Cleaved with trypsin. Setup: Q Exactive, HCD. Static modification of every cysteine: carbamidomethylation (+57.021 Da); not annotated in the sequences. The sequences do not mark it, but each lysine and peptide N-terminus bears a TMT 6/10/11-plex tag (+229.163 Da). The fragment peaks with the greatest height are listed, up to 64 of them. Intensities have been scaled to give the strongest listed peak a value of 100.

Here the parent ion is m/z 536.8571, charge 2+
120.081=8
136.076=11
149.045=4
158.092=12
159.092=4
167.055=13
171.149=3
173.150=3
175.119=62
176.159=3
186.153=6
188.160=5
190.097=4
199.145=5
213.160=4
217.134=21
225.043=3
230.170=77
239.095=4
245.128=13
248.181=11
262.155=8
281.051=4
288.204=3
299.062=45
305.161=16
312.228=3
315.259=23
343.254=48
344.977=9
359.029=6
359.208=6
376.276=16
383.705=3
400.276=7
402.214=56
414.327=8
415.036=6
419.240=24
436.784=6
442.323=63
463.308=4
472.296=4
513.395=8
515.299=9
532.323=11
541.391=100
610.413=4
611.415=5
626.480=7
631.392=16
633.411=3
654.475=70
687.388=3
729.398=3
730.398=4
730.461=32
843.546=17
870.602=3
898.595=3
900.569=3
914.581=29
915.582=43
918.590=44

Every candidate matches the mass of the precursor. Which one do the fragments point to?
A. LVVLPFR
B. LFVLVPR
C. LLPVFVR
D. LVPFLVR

Candidate A: LVVLPFR. Matching the b and y ions to the spectrum gives 10 for A, 4 for B, 4 for C and 6 for D.

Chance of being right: 95%
Fragment annotation: b3+ (541.391), tag ion (230.170), b4+ (654.475), b2+ (442.323), y1+ (175.119), y3-NH3+ (402.214), b1+ (343.254), y6+ (730.461), y3+ (419.240), a1+ (315.259), int PF-CO (217.134), y2-NH3+ (305.161), y5+ (631.392), int PF (245.128), y1-NH3+ (158.092), y4+ (532.323), y4-NH3+ (515.299), immonium F (120.081), a2+ (414.327), a3+ (513.395), a4+ (626.480), int VV (199.145), int VL (213.160), a6+ (870.602), int VVL (312.228), b6+ (898.595), int VV-CO (171.149)